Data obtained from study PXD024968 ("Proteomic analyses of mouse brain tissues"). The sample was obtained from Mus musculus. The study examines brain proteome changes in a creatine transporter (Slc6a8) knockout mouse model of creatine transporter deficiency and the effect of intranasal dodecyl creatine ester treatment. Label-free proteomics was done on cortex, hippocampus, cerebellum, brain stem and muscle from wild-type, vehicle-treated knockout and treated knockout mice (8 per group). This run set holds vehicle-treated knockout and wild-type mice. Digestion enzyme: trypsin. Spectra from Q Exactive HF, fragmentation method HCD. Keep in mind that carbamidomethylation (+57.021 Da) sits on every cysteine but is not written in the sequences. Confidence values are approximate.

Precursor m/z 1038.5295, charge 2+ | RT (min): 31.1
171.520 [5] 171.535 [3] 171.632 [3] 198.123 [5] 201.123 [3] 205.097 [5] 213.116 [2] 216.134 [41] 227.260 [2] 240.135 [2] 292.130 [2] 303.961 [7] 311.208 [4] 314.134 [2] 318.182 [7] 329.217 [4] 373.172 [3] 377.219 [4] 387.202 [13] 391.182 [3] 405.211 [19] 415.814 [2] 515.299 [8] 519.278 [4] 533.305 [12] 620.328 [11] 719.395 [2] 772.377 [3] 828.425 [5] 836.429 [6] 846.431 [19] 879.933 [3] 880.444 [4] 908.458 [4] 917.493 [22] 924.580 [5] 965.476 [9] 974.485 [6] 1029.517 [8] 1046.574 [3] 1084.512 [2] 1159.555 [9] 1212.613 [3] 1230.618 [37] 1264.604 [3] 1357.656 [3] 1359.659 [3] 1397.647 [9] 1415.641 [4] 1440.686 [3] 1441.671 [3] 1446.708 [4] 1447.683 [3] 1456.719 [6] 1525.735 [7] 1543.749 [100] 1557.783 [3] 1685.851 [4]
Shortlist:
* FGLSKPSEPSEPTVTKEDK, 99%
Modified residues: none
Theoretical neutral mass: 2075.0423 Da
Precursor mass error: +1.1 ppm
Explained intensity: 84%
Backbone bonds with an ion: 13 of 18
Protein: Titin (Ttn, A2ASS6)
Location: 32989-33007
Order not shown by the fragments: F1-G2, P9-E11, P12-T13, E17-D18
What each peak is: [(391.18, "y3"), (519.28, "y4"), (620.33, "y5"), (719.40, "y6"), (917.49, "y8"), (1230.62, "y11"), (1359.66, "y12"), (1446.71, "y13"), (1543.75, "y14"), (772.38, "y14^2"), (836.43, "y15^2"), (879.93, "y16^2"), (205.10, "b2"), (318.18, "b3"), (405.21, "b4"), (533.31, "b5"), (846.43, "b8"), (1159.56, "b11"), (1357.66, "b13"), (1456.72, "b14"), (1557.78, "b15"), (1685.85, "b16"), (965.48, "b18^2"), (373.17, "y3-H2O"), (1212.61, "y11-H2O"), (1525.74, "y14-H2O"), (387.20, "b4-H2O"), (515.30, "b5-H2O"), (828.43, "b8-H2O"), (377.22, "a4"), (1029.52, "precursor-H2O^2"), (198.12, "internal-SK-H2O"), (201.12, "internal-LS"), (216.13, "internal-SK"), (311.21, "internal-LSK-H2O"), (314.13, "internal-PSE"), (329.22, "internal-LSK")]